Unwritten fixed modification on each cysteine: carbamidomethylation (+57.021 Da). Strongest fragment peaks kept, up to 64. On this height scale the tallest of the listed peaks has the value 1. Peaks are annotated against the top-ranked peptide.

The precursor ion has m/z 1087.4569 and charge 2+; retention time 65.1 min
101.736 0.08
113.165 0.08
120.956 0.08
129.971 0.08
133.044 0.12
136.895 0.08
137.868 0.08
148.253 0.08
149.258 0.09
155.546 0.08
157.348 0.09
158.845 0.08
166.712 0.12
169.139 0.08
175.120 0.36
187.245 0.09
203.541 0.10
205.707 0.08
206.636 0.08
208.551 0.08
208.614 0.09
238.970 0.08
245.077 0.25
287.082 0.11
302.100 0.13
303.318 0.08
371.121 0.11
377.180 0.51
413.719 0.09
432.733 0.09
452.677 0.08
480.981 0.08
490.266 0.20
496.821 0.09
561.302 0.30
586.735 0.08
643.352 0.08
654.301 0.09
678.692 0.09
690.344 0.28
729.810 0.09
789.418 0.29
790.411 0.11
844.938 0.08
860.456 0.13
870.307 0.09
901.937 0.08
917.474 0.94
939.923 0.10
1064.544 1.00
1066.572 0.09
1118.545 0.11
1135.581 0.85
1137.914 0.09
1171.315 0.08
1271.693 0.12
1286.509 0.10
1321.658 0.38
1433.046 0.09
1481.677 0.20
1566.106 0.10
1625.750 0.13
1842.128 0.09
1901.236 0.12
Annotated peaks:
y1 175.120
y3 377.180
y4 490.266
y5 561.302
y6 690.344
y7 789.418
y8 860.456
y9 917.474
y10 1064.544
y11 1135.581
y12 1321.658
y13 1481.677
y15 1625.750
b2 245.077
b3 302.100
y11-NH3 1118.545
b4-H2O 371.121
imm(C(cam)) 133.044
Rank 1: DQ[Deamidated]GSCGSCWAFGAVEAISDR
Probability: 99%
Formula: C89H132N26O34S2
Monoisotopic mass: 2172.8841 Da
Precursor error: +7.0 ppm
Intensity explained: 61%
From protein: Cathepsin B (CTSB, P07858)

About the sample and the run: organism=Homo sapiens. Sample details: clinical group: histologically normal; time: adult; material: liver; extract: basic reversed-phase peptide fractionation; method: basic reversed-phase fractionation, LTQ Orbitrap Velos; fraction: 05. The digestion used trypsin. Fragmentation by HCD.